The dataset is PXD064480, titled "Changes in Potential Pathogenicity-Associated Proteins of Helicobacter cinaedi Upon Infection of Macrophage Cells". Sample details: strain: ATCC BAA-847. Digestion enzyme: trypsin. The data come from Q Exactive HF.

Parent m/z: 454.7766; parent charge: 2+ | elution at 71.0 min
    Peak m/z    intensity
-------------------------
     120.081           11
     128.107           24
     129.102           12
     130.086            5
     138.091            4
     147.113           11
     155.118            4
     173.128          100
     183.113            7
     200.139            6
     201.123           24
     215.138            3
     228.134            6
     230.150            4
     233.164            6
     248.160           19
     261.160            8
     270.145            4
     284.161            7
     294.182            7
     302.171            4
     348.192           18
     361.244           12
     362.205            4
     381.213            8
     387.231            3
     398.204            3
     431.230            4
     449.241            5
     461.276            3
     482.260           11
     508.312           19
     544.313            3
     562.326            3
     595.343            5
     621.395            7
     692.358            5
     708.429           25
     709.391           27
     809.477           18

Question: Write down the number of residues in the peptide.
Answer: 8 amino acid residues.

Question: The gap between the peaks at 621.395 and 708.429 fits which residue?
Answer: Observed 87.034, residue mass 87.032, matched to serine (S).

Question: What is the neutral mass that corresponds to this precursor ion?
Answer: 907.539 Da, i.e. (m/z − 1.00728) × 2.

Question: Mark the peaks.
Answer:
y1 +K	147.113
y2 +T	248.160
y3 +L	361.244
y4 +F	508.312
y5 +I	621.395
y6 +S	708.429
y7 +T	809.477
b2 +VT	201.123
y1-H2O	129.102
y1-NH3	130.086
y2-H2O	230.150
b2-H2O	183.113
b3-H2O	270.145
a2	173.128
int. LT	215.138
int. IF-CO	233.164
int. IF	261.160
int. TSI-H2O	284.161
int. TSI	302.171
int. SIF	348.192
int. FLT	362.205
int. TSIF	449.241
int. SIFL	461.276
imm(F)	120.081

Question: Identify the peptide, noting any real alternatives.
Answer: VTSIFLTK
Confidence: very strong
Close rivals: nothing close
Further peaks fit a co-eluting peptide: SINLTSFK [z=2] - y2 294.182, y3 381.213, y4 482.260, y5 595.343, y6 709.391